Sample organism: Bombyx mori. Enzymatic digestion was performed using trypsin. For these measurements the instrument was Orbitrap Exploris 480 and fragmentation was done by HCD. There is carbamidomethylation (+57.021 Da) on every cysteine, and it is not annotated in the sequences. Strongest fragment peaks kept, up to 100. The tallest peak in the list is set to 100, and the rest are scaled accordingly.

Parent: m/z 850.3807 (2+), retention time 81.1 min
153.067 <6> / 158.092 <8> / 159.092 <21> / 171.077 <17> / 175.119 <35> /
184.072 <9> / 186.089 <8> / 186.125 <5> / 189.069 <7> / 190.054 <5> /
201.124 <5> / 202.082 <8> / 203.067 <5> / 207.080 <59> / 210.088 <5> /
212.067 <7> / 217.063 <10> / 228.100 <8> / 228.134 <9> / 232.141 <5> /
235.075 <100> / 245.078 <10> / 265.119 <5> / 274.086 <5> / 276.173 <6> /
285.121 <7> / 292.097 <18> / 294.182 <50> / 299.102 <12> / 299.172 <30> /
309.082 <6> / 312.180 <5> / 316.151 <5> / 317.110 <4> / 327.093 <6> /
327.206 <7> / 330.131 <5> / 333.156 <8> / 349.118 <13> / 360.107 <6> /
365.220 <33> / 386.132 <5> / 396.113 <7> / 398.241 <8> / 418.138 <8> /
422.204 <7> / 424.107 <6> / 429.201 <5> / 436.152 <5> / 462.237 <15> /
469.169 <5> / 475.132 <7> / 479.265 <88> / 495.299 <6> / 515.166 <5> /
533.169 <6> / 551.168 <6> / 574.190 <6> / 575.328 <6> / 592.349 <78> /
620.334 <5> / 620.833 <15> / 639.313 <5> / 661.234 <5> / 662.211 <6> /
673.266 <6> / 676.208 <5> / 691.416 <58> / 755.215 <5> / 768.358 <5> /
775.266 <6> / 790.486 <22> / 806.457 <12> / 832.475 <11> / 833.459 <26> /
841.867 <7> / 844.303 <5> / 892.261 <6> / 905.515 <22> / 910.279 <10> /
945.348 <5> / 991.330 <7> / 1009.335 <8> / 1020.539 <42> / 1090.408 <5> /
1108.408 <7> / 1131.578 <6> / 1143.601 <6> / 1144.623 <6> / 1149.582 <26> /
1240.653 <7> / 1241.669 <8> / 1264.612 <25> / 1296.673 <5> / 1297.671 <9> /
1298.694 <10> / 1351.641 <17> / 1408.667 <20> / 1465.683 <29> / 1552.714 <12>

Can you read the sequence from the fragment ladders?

The precursor appears at m/z 850.3807 with charge 2+; its neutral mass is 1698.747 Da.

Starting from water plus a proton (19.018), the y series reads from the C-terminus:
y2 294.182: +275.164 = tentatively F + K, order unknown
y3 365.220: +71.038 = A
y4 479.265: +114.045 = N
y5 592.349: +113.084 = L/I
y6 691.416: +99.067 = V
y7 790.486: +99.070 = V
y8 905.515: +115.029 = D
y9 1020.539: +115.024 = D
y10 1149.582: +129.043 = E
y11 1264.612: +115.030 = D
y12 1351.641: +87.029 = S
y13 1408.667: +57.026 = G
y14 1465.683: +57.016 = G
y15 1552.714: +87.031 = S
Delta (MH+ - last y): 147.04 = M(+15.99)

b series, N-terminal end first, starting from the mass of a proton (1.007):
b2 235.075: +234.068 = tentatively M(+15.99) + S, order unknown
b3 292.097: +57.022 = G
b4 349.118: +57.021 = G
b5 436.152: +87.034 = S
b? 910.279: +474.127 = an unresolved gap
b? 1009.335: +99.056 = V
b? 1108.408: +99.073 = V

That gives M[Oxidation]SGGSDEDDVVLNA(275.164 Da); these steps do not settle the rest. Mass does not tell L from I, so L stands for either.

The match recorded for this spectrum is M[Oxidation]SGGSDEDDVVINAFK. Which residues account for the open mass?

275.164 = FK (calculated 275.163)
Its calculated mass is 1698.741 Da, and the precursor gives 1698.747.

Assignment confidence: 99%
Annotation: int NA-CO (158.092), b2-CH4SO+ (171.077), int SGG-H2O (184.072), int NA (186.089), int SGG (202.082), int SD (203.067), a2+ (207.080), b2-H2O+ (217.063), b3-CH4SO+ (228.100), int IN (228.134), b2+ (235.075), int DE (245.078), b3-H2O+ (274.086), y2-H2O+ (276.173), b4-CH4SO+ (285.121), b3+ (292.097), y2+ (294.182), int INA (299.172), int GGSD (317.110), int VIN (327.206), int DDV (330.131), int NAF (333.156), b4+ (349.118), int DED (360.107), y3+ (365.220), int VINA (398.241), b5-H2O+ (418.138), int DDVV (429.201), b5+ (436.152), y4-NH3+ (462.237), int DEDD (475.132), y4+ (479.265), b6-H2O+ (533.169), y5-NH3+ (575.328), y5+ (592.349), b7-H2O+ (662.211), y6+ (691.416), y15-NH3++ (768.358), y7+ (790.486), precursor-NH3++ (841.867), b9-H2O+ (892.261), y8+ (905.515), b9+ (910.279), b10-CH4SO+ (945.348), b10-H2O+ (991.330), b10+ (1009.335), y9+ (1020.539), b11-H2O+ (1090.408), b11+ (1108.408), y10-H2O+ (1131.578), y10+ (1149.582), y11+ (1264.612), y12+ (1351.641), y13+ (1408.667), y14+ (1465.683), y15+ (1552.714)